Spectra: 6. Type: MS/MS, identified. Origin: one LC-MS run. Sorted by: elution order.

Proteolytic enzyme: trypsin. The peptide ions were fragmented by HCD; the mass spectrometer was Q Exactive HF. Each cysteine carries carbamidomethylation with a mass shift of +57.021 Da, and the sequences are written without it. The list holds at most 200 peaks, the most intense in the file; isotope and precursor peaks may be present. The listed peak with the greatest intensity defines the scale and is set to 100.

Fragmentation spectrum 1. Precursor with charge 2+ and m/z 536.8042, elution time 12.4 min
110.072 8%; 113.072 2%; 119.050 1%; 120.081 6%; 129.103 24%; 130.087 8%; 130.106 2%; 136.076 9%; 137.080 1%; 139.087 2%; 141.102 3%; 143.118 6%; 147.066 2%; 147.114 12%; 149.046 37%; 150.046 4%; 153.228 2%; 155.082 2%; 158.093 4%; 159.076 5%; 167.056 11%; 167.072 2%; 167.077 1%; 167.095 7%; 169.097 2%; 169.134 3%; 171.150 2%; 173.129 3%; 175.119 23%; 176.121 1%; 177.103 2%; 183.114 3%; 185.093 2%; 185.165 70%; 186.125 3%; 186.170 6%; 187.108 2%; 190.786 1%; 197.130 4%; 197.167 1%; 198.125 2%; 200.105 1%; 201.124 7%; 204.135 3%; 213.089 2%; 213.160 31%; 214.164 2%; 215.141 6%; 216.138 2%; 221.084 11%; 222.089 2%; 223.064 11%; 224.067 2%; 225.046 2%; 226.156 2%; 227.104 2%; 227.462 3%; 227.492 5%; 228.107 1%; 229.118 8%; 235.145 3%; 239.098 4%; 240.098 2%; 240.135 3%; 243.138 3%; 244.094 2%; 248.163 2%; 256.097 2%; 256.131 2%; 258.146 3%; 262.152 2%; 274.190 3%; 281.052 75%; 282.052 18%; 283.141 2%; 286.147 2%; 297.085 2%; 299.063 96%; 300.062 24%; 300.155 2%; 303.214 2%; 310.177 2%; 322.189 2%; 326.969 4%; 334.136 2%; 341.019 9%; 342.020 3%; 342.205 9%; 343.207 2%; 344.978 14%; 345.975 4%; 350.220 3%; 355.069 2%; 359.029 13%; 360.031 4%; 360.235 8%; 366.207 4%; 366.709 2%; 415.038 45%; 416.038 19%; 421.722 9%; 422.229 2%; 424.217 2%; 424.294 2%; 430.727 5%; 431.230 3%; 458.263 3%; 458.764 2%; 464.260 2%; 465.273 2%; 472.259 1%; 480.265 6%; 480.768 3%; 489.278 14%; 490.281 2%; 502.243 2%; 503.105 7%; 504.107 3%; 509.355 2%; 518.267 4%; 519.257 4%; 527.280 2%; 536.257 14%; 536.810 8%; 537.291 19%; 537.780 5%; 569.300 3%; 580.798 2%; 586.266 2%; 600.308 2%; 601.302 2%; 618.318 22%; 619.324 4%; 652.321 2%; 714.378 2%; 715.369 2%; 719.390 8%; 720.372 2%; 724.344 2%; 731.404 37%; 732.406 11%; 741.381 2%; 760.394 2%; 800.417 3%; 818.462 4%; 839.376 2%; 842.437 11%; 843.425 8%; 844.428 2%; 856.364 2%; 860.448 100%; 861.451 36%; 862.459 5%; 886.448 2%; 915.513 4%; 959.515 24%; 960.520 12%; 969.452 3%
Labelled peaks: 175.119: y1 | 303.214: y2 | 360.235: y3 | 489.278: y4 | 618.318: y5 | 731.404: y6 | 366.207: y6++ | 860.448: y7 | 430.727: y7++ | 959.515: y8 | 480.265: y8++ | 213.160: b2 | 342.205: b3 | 158.093: y1-NH3 | 472.259: y4-NH3 | 600.308: y5-H2O | 601.302: y5-NH3 | 714.378: y6-NH3 | 842.437: y7-H2O | 843.425: y7-NH3 | 421.722: y7-H2O++ | 185.165: a2 | 176.121: y1 13C | 186.170: a2 13C | 214.164: b2 13C | 343.207: b3 13C | 366.709: y6++ 13C | 431.230: y7++ 13C | 480.768: y8++ 13C | 490.281: y4 13C | 619.324: y5 13C | 732.406: y6 13C | 844.428: y7-NH3 13C | 861.451: y7 13C | 862.459: y7 13C2 | 960.520: y8 13C
First choice: IVELEEGKR - 99%
PTMs: none | Order not fixed by the main ion series: none

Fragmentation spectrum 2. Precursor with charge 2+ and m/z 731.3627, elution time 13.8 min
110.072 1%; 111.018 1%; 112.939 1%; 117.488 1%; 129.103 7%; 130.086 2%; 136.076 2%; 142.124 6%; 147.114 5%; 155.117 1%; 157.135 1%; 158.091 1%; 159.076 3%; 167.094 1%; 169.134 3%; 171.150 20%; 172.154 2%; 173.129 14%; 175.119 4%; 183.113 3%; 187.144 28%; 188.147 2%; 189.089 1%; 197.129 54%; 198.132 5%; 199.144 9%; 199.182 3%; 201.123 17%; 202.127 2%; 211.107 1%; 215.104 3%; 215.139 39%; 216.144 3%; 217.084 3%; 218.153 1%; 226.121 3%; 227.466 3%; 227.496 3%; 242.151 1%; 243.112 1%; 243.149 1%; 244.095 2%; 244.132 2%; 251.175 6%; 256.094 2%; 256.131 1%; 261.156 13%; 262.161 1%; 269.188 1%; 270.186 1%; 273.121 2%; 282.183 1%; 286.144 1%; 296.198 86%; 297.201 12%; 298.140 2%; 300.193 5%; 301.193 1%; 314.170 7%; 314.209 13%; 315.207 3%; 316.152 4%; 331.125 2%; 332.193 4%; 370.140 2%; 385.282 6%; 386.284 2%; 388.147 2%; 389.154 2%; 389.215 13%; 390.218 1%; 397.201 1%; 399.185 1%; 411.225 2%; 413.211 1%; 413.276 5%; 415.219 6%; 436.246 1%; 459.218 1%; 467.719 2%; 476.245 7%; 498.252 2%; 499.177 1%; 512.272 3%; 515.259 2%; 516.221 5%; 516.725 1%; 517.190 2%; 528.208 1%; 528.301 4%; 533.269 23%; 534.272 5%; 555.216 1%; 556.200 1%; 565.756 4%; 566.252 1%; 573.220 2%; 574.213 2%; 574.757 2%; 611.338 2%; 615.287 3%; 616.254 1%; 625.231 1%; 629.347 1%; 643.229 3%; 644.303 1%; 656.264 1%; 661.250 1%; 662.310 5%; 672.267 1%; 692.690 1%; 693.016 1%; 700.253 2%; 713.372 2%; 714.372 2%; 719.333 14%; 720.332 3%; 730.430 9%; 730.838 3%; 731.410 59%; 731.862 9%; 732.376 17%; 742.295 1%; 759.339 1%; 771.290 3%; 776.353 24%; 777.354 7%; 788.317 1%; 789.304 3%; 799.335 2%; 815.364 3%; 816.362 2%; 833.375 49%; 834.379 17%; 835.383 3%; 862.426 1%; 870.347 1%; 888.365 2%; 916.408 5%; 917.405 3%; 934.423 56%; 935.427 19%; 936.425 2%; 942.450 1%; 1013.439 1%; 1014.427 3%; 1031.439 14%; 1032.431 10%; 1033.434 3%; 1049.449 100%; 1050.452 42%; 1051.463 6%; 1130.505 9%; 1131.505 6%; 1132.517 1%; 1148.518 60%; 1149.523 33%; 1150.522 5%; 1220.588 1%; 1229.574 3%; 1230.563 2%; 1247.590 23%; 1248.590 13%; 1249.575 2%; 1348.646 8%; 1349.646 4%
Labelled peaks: 147.114: y1 | 261.156: y2 | 332.193: y3 | 389.215: y4 | 476.245: y5 | 533.269: y6 | 662.310: y7 | 719.333: y8 | 776.353: y9 | 833.375: y10 | 934.423: y11 | 467.719: y11++ | 1049.449: y12 | 1148.518: y13 | 1247.590: y14 | 1348.646: y15 | 215.139: b2 | 314.209: b3 | 413.276: b4 | 528.301: b5 | 629.347: b6 | 129.103: y1-H2O | 130.086: y1-NH3 | 244.132: y2-NH3 | 459.218: y5-NH3 | 515.259: y6-H2O | 644.303: y7-H2O | 815.364: y10-H2O | 916.408: y11-H2O | 1031.439: y12-H2O | 516.221: y12-H2O++ | 1130.505: y13-H2O | 565.756: y13-H2O++ | 1229.574: y14-H2O | 615.287: y14-H2O++ | 197.129: b2-H2O | 296.198: b3-H2O | 611.338: b6-H2O | 187.144: a2 | 385.282: a4 | 159.076: internal-TG | 171.150: internal-VV-CO | 173.129: internal-TV-CO | 183.113: internal-TV-H2O | 189.089: internal-DT-CO | 199.144: internal-VV | 201.123: internal-TV | 215.104: internal-VD | 217.084: internal-DT | 244.095: internal-GGE | 273.121: internal-TGGG | 282.183: internal-TVV-H2O | 298.140: internal-VDT-H2O | 300.193: internal-TVV | 314.170: internal-VVD | 316.152: internal-VDT | 331.125: internal-DTGG | 415.219: internal-TVVD | 172.154: internal-VV-CO 13C | 188.147: a2 13C | 198.132: b2-H2O 13C | 202.127: internal-TV 13C | 216.144: b2 13C | 262.161: y2 13C | 297.201: b3-H2O 13C | 301.193: internal-TVV 13C | 386.284: a4 13C | 390.218: y4 13C | 516.725: y12-H2O++ 13C | 534.272: y6 13C | 720.332: y8 13C | 777.354: y9 13C | 816.362: y10-H2O 13C | 834.379: y10 13C | 835.383: y10 13C2 | 917.405: y11-H2O 13C | 935.427: y11 13C | 936.425: y11 13C2 | 1050.452: y12 13C | 1051.463: y12 13C2 | 1131.505: y13-H2O 13C | 1132.517: y13-H2O 13C2 | 1149.523: y13 13C | 1150.522: y13 13C2 | 1248.590: y14 13C | 1349.646: y15 13C
First choice: ITVVDTGGGEGSGANK - 99%
PTMs: none | Order not fixed by the main ion series: none

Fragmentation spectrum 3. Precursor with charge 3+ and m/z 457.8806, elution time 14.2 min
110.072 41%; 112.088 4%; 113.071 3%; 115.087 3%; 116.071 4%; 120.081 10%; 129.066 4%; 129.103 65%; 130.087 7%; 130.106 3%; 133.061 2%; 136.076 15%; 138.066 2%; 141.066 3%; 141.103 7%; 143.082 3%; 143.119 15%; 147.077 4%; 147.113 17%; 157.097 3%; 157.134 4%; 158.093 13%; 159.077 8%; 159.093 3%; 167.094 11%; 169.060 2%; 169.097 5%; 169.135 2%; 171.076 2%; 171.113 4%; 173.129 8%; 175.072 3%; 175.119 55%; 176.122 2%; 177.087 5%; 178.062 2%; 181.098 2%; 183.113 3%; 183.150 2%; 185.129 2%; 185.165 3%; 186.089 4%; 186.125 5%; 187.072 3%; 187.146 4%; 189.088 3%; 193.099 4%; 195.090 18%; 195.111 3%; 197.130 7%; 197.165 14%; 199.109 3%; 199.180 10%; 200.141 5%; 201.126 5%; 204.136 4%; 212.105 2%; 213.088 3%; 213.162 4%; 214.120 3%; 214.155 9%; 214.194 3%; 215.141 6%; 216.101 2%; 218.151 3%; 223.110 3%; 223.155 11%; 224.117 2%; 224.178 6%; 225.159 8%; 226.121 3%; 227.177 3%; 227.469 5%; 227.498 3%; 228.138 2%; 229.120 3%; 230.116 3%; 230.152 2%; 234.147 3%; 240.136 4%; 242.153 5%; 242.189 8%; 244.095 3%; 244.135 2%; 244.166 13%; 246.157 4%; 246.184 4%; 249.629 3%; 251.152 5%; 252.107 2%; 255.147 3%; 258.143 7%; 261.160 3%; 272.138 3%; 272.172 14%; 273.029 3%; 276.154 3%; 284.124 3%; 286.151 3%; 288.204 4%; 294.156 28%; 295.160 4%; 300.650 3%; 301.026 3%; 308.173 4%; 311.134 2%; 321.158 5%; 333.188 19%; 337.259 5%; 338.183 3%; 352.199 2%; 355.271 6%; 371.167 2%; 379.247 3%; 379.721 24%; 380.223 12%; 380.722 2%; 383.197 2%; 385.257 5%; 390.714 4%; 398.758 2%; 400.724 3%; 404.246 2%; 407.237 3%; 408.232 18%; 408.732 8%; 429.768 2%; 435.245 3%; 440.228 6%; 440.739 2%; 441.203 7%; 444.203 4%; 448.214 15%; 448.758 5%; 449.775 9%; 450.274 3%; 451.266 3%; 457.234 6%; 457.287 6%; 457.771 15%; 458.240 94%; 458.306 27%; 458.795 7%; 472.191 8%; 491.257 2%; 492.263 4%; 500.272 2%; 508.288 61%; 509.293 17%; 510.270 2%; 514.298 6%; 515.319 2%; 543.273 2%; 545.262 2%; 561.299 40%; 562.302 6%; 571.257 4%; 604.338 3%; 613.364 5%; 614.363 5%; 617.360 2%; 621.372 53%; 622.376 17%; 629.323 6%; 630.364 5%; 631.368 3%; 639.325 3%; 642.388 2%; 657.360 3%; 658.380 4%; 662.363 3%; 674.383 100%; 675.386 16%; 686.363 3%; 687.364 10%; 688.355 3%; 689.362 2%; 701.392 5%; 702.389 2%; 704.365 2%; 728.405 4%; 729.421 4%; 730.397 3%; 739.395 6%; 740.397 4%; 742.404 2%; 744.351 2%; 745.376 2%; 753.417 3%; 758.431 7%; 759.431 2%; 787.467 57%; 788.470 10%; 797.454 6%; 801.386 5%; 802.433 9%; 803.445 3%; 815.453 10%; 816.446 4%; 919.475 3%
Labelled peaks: 175.119: y1 | 272.172: y2 | 385.257: y3 | 514.298: y4 | 629.323: y5 | 744.351: y6 | 801.386: y7 | 195.090: b2 | 252.107: b3 | 472.191: b5 | 571.257: b6 | 158.093: y1-NH3 | 255.147: y2-NH3 | 167.094: a2 | 224.117: a3 | 110.072: H immonium | 112.088: R-NH3 immonium | 136.076: Y immonium | 176.122: y1 13C
First choice: GHGGYVGDDEIPR - 99%
PTMs: none | Order not fixed by the main ion series: G1-H2, G4-Y5

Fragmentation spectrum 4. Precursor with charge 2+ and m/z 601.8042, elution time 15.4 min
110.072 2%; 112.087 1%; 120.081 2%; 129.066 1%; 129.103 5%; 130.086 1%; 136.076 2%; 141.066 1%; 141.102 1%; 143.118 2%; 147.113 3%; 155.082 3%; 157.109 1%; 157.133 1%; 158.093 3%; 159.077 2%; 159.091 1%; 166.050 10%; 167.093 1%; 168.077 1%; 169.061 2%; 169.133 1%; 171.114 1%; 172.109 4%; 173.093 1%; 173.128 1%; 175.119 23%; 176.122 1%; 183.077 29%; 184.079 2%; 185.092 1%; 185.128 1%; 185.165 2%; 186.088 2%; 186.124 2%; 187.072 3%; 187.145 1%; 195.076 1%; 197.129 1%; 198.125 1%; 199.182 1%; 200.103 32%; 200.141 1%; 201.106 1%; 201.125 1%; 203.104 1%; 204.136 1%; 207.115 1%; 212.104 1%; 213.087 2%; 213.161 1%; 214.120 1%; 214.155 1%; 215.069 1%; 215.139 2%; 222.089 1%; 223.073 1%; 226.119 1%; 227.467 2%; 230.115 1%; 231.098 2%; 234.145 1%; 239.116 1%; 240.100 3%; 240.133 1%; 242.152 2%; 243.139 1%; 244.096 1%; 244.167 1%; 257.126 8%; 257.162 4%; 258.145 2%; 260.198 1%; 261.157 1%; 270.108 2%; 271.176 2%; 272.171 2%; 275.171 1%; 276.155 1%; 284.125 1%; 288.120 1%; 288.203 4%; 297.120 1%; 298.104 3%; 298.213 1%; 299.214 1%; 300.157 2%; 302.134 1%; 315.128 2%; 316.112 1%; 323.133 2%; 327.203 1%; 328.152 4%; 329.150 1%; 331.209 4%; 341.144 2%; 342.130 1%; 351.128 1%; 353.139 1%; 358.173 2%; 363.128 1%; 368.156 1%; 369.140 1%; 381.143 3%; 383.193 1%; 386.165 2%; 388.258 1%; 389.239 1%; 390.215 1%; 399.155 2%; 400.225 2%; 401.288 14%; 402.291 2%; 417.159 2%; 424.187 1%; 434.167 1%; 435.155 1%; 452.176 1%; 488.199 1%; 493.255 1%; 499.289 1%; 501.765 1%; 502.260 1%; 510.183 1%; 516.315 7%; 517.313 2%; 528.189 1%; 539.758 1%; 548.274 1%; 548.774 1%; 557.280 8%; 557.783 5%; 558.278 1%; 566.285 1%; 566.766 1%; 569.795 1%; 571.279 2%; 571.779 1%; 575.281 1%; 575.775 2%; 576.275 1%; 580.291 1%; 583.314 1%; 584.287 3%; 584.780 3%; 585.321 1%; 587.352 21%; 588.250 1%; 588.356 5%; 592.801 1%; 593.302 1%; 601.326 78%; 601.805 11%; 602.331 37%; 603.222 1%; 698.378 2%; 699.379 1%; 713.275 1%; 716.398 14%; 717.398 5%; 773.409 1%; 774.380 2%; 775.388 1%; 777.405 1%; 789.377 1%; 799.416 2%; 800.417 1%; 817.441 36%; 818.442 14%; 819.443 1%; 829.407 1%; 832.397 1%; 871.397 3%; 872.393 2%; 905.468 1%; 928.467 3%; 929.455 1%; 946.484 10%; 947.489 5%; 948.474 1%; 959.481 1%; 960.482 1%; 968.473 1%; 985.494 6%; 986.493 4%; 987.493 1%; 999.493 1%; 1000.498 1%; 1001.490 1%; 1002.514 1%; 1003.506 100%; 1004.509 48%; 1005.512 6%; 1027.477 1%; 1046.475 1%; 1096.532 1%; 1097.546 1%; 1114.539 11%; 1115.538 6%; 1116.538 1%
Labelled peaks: 175.119: y1 | 288.203: y2 | 401.288: y3 | 516.315: y4 | 587.352: y5 | 716.398: y6 | 817.441: y7 | 946.484: y8 | 1003.506: y9 | 502.260: y9++ | 566.285: y10++ | 200.103: b2 | 257.126: b3 | 386.165: b4 | 157.109: y1-H2O | 158.093: y1-NH3 | 271.176: y2-NH3 | 499.289: y4-NH3 | 698.378: y6-H2O | 928.467: y8-H2O | 929.455: y8-NH3 | 985.494: y9-H2O | 493.255: y9-H2O++ | 1114.539: y10-NH3 | 557.280: y10-H2O++ | 183.077: b2-NH3 | 239.116: b3-H2O | 240.100: b3-NH3 | 368.156: b4-H2O | 369.140: b4-NH3 | 172.109: a2 | 358.173: a4 | 592.801: precursor-H2O++ | 601.805: precursor++ | 159.077: internal-GE-CO | 169.061: internal-GE-H2O | 186.088: internal-QG | 187.072: internal-GE | 203.104: internal-ET-CO | 213.087: internal-ET-H2O | 231.098: internal-ET | 270.108: internal-GET-H2O | 284.125: internal-TEA-H2O | 288.120: internal-GET | 297.120: internal-QGE-H2O | 298.104: internal-EAD-H2O | 300.157: internal-ADI | 302.134: internal-TEA | 315.128: internal-QGE | 316.112: internal-EAD | 417.159: internal-GETE | 112.087: R-NH3 immonium | 176.122: y1 13C | 184.079: b2-NH3 13C | 201.106: b2 13C | 402.291: y3 13C | 557.783: y10-H2O++ 13C | 588.356: y5 13C | 593.302: precursor-H2O++ 13C | 699.379: y6-H2O 13C | 717.398: y6 13C | 818.442: y7 13C | 819.443: y7 13C2 | 947.489: y8 13C | 986.493: y9-H2O 13C | 987.493: y9-H2O 13C2 | 1004.509: y9 13C | 1005.512: y9 13C2 | 1115.538: y10-NH3 13C | 1116.538: y10-NH3 13C2
First choice: AQGETEADIIR - 99%
PTMs: none | Order not fixed by the main ion series: none

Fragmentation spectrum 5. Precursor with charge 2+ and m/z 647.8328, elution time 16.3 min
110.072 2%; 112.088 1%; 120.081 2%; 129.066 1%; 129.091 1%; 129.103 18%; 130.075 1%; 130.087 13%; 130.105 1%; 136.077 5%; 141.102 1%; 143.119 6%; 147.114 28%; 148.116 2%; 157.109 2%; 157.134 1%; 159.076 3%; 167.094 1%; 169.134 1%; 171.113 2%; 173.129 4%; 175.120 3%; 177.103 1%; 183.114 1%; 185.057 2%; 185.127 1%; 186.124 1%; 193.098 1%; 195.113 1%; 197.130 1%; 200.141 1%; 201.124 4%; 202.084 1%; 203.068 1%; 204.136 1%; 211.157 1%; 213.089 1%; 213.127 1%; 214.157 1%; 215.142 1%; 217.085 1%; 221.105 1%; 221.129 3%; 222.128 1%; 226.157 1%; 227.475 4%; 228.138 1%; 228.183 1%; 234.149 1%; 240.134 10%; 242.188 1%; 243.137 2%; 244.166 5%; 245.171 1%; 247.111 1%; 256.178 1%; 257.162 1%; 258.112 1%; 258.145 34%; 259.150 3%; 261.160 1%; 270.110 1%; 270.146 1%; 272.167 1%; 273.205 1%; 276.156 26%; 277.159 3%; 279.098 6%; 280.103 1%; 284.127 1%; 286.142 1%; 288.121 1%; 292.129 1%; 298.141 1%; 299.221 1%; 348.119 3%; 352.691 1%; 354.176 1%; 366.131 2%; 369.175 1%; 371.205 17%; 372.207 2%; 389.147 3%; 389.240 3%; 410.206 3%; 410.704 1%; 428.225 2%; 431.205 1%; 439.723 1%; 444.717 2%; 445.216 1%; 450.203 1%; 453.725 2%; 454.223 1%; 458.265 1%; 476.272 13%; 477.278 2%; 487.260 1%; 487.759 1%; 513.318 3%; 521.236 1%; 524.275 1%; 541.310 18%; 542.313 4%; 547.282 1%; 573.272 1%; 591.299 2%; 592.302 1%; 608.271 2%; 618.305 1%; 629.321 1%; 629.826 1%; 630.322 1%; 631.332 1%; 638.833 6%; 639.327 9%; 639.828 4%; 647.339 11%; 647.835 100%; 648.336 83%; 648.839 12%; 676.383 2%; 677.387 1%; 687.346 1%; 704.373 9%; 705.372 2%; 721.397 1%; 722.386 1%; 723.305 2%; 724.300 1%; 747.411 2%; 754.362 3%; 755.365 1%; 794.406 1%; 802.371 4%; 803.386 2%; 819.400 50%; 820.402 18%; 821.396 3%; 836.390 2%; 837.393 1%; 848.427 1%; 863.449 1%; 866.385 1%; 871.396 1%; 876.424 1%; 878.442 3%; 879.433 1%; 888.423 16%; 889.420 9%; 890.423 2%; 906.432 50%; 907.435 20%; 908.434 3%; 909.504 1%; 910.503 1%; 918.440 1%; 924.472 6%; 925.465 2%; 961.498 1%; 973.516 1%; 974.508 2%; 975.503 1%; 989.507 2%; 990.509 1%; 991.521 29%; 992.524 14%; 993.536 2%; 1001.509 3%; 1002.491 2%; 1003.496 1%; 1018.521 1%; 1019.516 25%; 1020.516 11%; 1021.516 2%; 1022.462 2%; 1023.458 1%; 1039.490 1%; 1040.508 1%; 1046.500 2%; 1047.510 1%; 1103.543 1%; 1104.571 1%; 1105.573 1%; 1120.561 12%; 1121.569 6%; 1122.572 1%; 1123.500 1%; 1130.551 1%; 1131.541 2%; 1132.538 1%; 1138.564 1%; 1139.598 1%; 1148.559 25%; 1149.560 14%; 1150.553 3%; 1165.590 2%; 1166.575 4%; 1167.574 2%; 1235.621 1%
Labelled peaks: 147.114: y1 | 276.156: y2 | 389.240: y3 | 476.272: y4 | 591.299: y5 | 754.362: y6 | 924.472: y8 | 1039.490: y9 | 1138.564: y10 | 256.178: b2 | 371.205: b3 | 428.225: b4 | 541.310: b5 | 704.373: b6 | 352.691: b6++ | 819.400: b7 | 410.206: b7++ | 906.432: b8 | 453.725: b8++ | 1019.516: b9 | 1148.559: b10 | 129.103: y1-H2O | 130.087: y1-NH3 | 258.145: y2-H2O | 458.265: y4-H2O | 369.175: y6-NH3++ | 1022.462: y9-NH3 | 1120.561: y10-H2O | 354.176: b3-NH3 | 687.346: b6-NH3 | 802.371: b7-NH3 | 888.423: b8-H2O | 444.717: b8-H2O++ | 1001.509: b9-H2O | 1002.491: b9-NH3 | 1130.551: b10-H2O | 1131.541: b10-NH3 | 228.183: a2 | 513.318: a5 | 676.383: a6 | 878.442: a8 | 991.521: a9 | 638.833: precursor-H2O++ | 639.327: precursor-NH3++ | 647.835: precursor++ | 143.119: internal-GI-CO | 171.113: internal-GI | 173.129: internal-SI-CO | 183.114: internal-SI-H2O | 185.057: internal-DS-H2O | 201.124: internal-SI | 203.068: internal-DS | 279.098: internal-YD | 286.142: internal-DGI | 348.119: internal-YDS-H2O | 366.131: internal-YDS | 112.088: R-NH3 immonium | 136.077: Y immonium | 130.105: y1-H2O 13C | 148.116: y1 13C | 259.150: y2-H2O 13C | 277.159: y2 13C | 280.103: internal-YD 13C | 372.207: b3 13C | 410.704: b7++ 13C | 445.216: b8-H2O++ 13C | 454.223: b8++ 13C | 477.278: y4 13C | 542.313: b5 13C | 592.302: y5 13C | 639.828: precursor-NH3++ 13C | 648.336: precursor++ 13C | 648.839: precursor++ 13C2 | 677.387: a6 13C | 705.372: b6 13C | 755.365: y6 13C | 820.402: b7 13C | 889.420: b8-H2O 13C | 890.423: b8-H2O 13C2 | 907.435: b8 13C | 908.434: b8 13C2 | 992.524: a9 13C | 1003.496: b9-NH3 13C | 1020.516: b9 13C | 1021.516: b9 13C2 | 1023.458: y9-NH3 13C | 1121.569: y10-H2O 13C | 1122.572: y10-H2O 13C2 | 1132.538: b10-NH3 13C | 1149.560: b10 13C
First choice: RVDGIYDSIEK - 99%
PTMs: none | Order not fixed by the main ion series: none

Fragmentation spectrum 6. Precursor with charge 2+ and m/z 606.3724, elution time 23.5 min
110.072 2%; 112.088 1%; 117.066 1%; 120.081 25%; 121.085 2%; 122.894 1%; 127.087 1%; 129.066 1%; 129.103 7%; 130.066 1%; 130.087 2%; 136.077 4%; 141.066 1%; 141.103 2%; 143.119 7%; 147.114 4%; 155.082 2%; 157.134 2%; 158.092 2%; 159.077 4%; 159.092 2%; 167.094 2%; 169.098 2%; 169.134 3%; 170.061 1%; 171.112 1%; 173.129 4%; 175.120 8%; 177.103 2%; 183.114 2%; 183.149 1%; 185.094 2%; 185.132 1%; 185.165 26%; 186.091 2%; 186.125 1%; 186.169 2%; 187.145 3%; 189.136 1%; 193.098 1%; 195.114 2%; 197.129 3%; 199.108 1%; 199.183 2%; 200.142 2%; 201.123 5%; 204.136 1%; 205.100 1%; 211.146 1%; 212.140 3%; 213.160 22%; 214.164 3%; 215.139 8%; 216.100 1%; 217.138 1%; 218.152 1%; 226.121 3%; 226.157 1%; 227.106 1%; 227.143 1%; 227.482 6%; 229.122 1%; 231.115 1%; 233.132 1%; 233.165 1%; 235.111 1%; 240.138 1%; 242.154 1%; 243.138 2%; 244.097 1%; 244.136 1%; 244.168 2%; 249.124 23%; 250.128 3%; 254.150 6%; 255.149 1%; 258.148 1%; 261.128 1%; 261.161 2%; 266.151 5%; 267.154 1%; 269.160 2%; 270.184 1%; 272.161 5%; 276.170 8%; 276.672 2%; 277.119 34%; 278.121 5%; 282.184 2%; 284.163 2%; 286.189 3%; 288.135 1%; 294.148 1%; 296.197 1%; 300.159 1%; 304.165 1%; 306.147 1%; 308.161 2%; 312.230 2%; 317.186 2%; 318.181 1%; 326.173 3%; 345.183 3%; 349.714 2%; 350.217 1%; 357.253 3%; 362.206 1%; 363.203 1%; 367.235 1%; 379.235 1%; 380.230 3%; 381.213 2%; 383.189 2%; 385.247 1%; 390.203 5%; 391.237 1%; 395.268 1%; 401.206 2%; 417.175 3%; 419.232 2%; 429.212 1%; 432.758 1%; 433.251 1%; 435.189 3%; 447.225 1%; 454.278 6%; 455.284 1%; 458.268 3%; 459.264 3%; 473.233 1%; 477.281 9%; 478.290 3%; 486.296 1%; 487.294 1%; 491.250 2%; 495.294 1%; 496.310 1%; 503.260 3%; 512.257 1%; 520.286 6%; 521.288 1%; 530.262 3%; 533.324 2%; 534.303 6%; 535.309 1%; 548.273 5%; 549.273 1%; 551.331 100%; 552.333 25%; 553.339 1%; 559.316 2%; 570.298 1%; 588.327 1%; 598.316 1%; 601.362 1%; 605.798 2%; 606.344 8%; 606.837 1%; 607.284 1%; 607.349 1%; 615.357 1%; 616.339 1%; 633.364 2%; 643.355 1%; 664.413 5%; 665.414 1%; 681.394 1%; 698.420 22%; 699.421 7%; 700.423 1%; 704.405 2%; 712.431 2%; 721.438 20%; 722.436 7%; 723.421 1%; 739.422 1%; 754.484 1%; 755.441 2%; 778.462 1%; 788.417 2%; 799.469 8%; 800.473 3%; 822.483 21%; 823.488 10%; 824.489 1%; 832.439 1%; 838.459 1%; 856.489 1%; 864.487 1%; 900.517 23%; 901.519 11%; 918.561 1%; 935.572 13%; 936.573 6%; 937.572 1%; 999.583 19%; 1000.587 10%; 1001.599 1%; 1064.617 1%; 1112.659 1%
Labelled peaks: 175.120: y1 | 304.165: y2 | 601.362: y5 | 698.420: y6 | 349.714: y6++ | 799.469: y7 | 900.517: y8 | 999.583: y9 | 1112.659: y10 | 213.160: b2 | 312.230: b3 | 158.092: y1-NH3 | 681.394: y6-NH3 | 391.237: y7-H2O++ | 395.268: b4-H2O | 496.310: b5-H2O | 185.165: a2 | 282.184: internal-PAL | 112.088: R-NH3 immonium | 186.169: a2 13C | 214.164: b2 13C | 350.217: y6++ 13C | 699.421: y6 13C | 700.423: y6 13C2 | 800.473: y7 13C | 901.519: y8 13C | 1000.587: y9 13C | 1001.599: y9 13C2
First choice: VLVTTPALLER - 99%
PTMs: none | Order not fixed by the main ion series: A7-L9